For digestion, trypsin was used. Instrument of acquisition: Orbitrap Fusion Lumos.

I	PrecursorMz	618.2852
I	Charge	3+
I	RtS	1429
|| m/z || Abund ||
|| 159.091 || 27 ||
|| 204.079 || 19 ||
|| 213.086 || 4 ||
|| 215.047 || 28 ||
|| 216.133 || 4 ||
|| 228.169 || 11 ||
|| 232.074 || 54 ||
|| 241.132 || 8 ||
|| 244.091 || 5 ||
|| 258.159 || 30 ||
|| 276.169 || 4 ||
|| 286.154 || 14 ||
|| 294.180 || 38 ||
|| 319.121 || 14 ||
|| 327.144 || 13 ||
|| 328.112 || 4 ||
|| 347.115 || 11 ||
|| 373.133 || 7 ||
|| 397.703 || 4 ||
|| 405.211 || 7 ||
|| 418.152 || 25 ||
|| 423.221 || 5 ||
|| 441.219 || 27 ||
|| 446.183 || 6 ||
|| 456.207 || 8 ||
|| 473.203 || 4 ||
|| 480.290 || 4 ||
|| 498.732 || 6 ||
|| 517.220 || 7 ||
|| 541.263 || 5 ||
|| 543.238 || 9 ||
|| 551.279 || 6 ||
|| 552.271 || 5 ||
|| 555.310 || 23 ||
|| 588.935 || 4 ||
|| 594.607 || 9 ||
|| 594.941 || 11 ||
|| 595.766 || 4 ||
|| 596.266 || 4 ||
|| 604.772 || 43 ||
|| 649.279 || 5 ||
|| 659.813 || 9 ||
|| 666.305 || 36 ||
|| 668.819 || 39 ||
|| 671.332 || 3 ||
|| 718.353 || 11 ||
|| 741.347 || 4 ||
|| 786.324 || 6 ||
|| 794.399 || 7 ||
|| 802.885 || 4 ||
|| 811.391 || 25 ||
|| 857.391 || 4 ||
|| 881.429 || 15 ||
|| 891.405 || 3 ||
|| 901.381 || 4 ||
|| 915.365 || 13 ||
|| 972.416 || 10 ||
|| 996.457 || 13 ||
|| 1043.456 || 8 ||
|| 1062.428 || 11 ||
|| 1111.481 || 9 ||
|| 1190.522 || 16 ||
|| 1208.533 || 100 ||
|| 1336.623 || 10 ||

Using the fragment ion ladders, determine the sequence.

The neutral mass of the precursor (m/z 618.2852, 3+) is 1851.834 Da.

For the y series, read from the C-terminus and start from water plus a proton (19.018):
y2 294.180: +275.162 = a gap (could be F + K, in either order)
y3 423.221: +129.041 = E
y5 666.305: +243.084 = a gap (could be D + Q, or E + N, or G + W, in either order)
y6 794.399: +128.094 = K
y7 881.429: +87.030 = S
y8 996.457: +115.028 = D
y9 1111.481: +115.024 = D
y10 1208.533: +97.052 = P
y11 1336.623: +128.090 = K
Gap between the last y ion and the whole peptide (MH+): 516.22 = a gap of unknown composition

b series, reading in from the N-terminus, initial value a proton (1.007):
b2 232.074: +231.067 = a gap (could be A + C(+57.02), in either order)
b3 418.152: +186.078 = W
b4 517.220: +99.068 = V
b 857.391: +340.171 = a gap of unknown composition
b 972.416: +115.025 = D

Partial sequence: (231.067 Da)WVKPDDSK(243.084 Da)E(275.162 Da).

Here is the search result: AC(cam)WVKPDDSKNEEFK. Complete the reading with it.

AC(cam) accounts for the 231.067 gap (calc. 231.068).
NE accounts for the 243.084 gap (calc. 243.086).
FK accounts for the 275.162 gap (calc. 275.163).
Total: 1851.846 Da calculated, 1851.834 Da from the precursor.

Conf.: 99%
Peak assignments:
* 159.091 = imm(W)
* 204.079 = a2
* 213.086 = PD internal
* 216.133 = SK internal
* 228.169 = VK internal
* 232.074 = b2
* 244.091 = NE internal
* 258.159 = WV-28 internal
* 276.169 = y2-18
* 286.154 = WV internal
* 294.180 = y2
* 319.121 = C(cam)W-28 internal
* 328.112 = PDD internal
* 347.115 = C(cam)W internal
* 373.133 = NEE internal
* 397.703 = y6^2
* 405.211 = y3-18
* 418.152 = b3
* 423.221 = y3
* 441.219 = y7^2
* 446.183 = C(cam)WV internal
* 456.207 = KPDD internal
* 498.732 = y8^2
* 517.220 = b4
* 541.263 = y13^3
* 543.238 = PDDSK internal
* 594.607 = y14^3
* 594.941 = y14^3 13C
* 595.766 = y10-18^2
* 596.266 = y10-18^2 13C
* 604.772 = y10^2
* 649.279 = y5-17
* 659.813 = y11-18^2
* 666.305 = y5
* 668.819 = y11^2
* 718.353 = y12^2
* 794.399 = y6
* 802.885 = y13-17^2
* 811.391 = y13^2
* 857.391 = b7
* 881.429 = y7
* 891.405 = y14^2
* 972.416 = b8
* 996.457 = y8
* 1111.481 = y9
* 1190.522 = y10-18
* 1208.533 = y10
* 1336.623 = y11